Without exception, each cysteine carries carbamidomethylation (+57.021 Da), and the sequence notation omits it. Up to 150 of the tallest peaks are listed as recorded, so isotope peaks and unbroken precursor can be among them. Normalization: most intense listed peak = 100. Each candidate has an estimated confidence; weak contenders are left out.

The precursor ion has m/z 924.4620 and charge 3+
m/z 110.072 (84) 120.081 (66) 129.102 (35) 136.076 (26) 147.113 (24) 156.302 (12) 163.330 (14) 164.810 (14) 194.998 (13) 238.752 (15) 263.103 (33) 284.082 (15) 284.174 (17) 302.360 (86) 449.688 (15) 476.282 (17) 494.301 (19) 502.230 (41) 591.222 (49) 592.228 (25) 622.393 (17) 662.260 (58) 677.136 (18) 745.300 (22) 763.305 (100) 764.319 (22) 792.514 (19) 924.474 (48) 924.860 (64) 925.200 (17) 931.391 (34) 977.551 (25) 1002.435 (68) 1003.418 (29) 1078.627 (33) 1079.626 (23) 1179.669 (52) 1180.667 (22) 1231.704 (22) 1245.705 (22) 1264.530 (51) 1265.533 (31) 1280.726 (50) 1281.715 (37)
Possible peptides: {"[Formyl]-DFYHATPAAFDVQTTTANGIKFSLK": "65%"}
Precursor neutral mass: 2770.364 Da
Peak labels: y1 at 147.113; y4 at 494.301; y5 at 622.393; y10 at 1078.627; y11 at 1179.669; y12 at 1280.726; b4 at 591.222; b5 at 662.260; b6 at 763.305; b8 at 931.391; b9 at 1002.435; b11 at 1264.530; y1-H2O at 129.102; y4-H2O at 476.282; b6-H2O at 745.300; a2 at 263.103; internal PAAFD at 502.230; H immonium at 110.072; F immonium at 120.081; Y immonium at 136.076; b4 isotope at 592.228; y10 isotope at 1079.626; y11 isotope at 1180.667; b11 isotope at 1265.533

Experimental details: This one is from Saccharomyces cerevisiae. The sample was digested using trypsin. The experiment used Orbitrap Exploris 480 as its mass spectrometer.